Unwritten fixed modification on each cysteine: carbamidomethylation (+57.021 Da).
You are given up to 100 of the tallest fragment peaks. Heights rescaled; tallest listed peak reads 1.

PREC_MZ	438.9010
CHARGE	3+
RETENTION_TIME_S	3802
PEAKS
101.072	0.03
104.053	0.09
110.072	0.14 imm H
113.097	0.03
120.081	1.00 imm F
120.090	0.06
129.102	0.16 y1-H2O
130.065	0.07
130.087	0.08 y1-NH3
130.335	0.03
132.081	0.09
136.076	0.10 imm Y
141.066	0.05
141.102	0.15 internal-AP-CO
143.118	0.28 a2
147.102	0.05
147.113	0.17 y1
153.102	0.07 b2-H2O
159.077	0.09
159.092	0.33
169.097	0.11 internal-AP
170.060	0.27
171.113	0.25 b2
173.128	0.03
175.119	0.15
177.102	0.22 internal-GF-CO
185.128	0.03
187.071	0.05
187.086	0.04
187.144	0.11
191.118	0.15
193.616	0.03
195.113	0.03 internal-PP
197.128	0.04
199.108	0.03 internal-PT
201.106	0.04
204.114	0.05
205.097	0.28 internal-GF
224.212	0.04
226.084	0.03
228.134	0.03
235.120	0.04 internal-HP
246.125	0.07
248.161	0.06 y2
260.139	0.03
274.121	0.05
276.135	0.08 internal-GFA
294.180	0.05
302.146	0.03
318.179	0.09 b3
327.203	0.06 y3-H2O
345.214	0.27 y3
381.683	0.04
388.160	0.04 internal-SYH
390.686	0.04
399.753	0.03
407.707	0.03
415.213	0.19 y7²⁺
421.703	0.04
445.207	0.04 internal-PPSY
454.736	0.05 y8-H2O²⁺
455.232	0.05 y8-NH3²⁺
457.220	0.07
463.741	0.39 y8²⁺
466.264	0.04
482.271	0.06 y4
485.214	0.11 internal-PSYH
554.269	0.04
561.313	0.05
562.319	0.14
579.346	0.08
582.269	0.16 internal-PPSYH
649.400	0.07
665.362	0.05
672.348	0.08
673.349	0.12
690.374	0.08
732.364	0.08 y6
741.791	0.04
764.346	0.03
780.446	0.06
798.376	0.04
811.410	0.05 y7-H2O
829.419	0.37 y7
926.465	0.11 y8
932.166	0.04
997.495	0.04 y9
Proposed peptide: LGFAPPSYHPTK (prob. 99%)
Chemical formula: C63H91N15O16
Precursor mass error: +3.3 ppm
Matched intensity: 61%
Residues whose order the peaks leave open: L1-G2, S7-Y8

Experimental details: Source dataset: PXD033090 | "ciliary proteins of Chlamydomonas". Taxonomy: Chlamydomonas reinhardtii. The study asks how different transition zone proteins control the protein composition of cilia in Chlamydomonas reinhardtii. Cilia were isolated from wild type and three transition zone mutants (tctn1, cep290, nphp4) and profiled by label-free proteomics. Conditions of this sample: strain: 21gr (CC-1690, mt+); genotype: wild type; material: cilia. Enzymatic digestion was performed using trypsin. Spectra from Q Exactive HF, fragmentation method HCD.